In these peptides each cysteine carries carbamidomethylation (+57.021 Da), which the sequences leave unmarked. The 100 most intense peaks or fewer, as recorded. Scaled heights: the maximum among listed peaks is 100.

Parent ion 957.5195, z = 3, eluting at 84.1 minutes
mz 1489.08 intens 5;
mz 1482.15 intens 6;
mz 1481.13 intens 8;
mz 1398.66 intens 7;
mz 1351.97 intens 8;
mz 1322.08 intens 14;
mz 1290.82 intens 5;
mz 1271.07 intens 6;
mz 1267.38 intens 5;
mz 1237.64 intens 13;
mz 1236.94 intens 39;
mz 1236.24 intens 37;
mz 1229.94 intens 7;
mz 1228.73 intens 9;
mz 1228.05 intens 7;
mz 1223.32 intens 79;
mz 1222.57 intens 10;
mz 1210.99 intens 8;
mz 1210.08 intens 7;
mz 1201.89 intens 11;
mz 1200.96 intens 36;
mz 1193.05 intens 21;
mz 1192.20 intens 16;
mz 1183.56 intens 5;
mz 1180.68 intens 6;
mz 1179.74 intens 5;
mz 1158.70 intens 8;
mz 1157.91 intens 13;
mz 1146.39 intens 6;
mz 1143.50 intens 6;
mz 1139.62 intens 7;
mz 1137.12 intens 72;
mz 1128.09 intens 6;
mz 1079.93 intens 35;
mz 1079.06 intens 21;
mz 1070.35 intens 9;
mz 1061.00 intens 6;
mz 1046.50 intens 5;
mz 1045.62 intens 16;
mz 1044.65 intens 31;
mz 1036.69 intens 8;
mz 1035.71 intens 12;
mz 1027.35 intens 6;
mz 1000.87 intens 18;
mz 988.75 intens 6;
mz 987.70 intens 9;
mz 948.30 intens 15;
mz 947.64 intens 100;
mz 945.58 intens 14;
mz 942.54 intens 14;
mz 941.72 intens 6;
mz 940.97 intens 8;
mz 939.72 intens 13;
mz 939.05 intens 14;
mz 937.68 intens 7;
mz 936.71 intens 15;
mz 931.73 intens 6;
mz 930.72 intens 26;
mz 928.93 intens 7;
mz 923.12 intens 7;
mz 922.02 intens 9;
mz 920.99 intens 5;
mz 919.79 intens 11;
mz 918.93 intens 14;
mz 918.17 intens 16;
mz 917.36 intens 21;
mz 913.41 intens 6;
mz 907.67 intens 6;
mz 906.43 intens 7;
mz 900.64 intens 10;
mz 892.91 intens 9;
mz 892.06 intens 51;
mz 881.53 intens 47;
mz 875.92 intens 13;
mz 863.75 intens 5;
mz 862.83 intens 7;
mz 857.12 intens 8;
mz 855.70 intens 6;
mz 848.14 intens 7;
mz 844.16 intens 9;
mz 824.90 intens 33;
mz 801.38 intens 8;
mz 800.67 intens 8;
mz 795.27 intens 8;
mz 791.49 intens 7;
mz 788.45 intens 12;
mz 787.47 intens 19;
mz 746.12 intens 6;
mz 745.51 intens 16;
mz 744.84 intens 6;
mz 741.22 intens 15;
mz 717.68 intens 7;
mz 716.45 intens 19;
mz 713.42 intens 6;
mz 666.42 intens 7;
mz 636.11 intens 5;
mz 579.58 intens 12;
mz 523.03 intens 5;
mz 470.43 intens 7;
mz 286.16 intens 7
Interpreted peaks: 716.45 -> y5+, 787.47 -> y6+, 900.64 -> y7+, 987.70 -> y8+, 1044.65 -> y9+, 1157.91 -> y10+, 741.22 -> y13++, 855.70 -> y15++, 1035.71 -> y19++, 1079.06 -> y20++, 1200.96 -> y22++, 1236.24 -> y23++, 824.90 -> y23+++, 881.53 -> y25+++, 286.16 -> b3+, 470.43 -> b5+, 713.42 -> b7+, 857.12 -> b17++, 1146.39 -> b23++, 1139.62 -> y10-H2O+, 1070.35 -> y20-H2O++, 1143.50 -> b12-NH3+, 579.58 -> y10++ or y4+, 788.45 -> y6+ iso1, 988.75 -> y8+ iso1, 1045.62 -> y9+ iso1
First choice: DLGLAQDSATSTKTPILLGSLAHQIYR at M+1 (confidence 85%)
Elemental formula: C126H209N35O41
Theoretical neutral mass: 2868.5345 Da
Matched intensity: 29%
Protein match: 3-hydroxyisobutyrate dehydrogenase, mitochondrial (Hibadh, Q99L13)

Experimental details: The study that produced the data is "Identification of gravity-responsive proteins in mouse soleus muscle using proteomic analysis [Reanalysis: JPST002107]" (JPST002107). Organism: Mus musculus. Digestion enzyme: trypsin. These are CID spectra acquired on LTQ Orbitrap Elite. MS2 resolution: low (0.5 m/z tolerance).